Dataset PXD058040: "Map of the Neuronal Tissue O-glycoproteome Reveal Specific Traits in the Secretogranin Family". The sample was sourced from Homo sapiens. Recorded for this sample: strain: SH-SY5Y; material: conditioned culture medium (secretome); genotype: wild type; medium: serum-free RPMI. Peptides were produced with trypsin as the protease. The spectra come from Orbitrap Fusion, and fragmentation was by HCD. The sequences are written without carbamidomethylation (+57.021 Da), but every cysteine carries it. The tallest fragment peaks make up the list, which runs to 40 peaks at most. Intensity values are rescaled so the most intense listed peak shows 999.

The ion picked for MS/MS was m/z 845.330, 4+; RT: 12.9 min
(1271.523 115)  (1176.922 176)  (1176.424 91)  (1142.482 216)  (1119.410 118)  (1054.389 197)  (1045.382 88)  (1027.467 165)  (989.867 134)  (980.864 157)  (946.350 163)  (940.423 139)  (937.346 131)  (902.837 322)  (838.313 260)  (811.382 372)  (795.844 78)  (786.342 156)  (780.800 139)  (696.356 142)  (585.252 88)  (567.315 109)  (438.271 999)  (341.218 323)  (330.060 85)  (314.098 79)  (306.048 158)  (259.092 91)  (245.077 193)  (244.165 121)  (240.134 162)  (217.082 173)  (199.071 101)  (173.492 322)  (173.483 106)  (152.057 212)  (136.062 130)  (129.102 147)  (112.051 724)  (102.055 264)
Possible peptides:
1) KEPDDSRDEDEDEDESSEEDSEDEEPPPK - 99%
Calculated monoisotopic mass: 3377.2822 Da
Explained intensity: 71%
Backbone bonds with an ion: 16 of 28
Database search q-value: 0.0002
Organism: Homo sapiens
Measured neutral mass: 3377.291 Da
Residues whose order the peaks leave open: K1-D5, S6-E13, P28-K29
Interpreted peaks: 102.055 -> Imm-E, 129.102 -> y1-H2O, 199.071 -> internal ES-H2O, 217.082 -> internal ES, 240.134 -> b2-H2O, 244.165 -> y2, 245.077 -> internal DE, 259.092 -> internal EE, 341.218 -> y3, 438.271 -> y4, 567.315 -> y5, 585.252 -> b5, 696.356 -> y6, 780.800 -> b13²⁺, 811.382 -> y7, 838.313 -> b14²⁺, 902.837 -> b15²⁺, 937.346 -> b16-H2O²⁺, 940.423 -> y8, 946.350 -> b16²⁺, 980.864 -> b17-H2O²⁺, 989.867 -> b17²⁺, 1045.382 -> b18-H2O²⁺, 1054.389 -> b18²⁺, 1142.482 -> y10, 1176.424 -> b20²⁺, 1176.922 -> b20²⁺+i, 1271.523 -> y11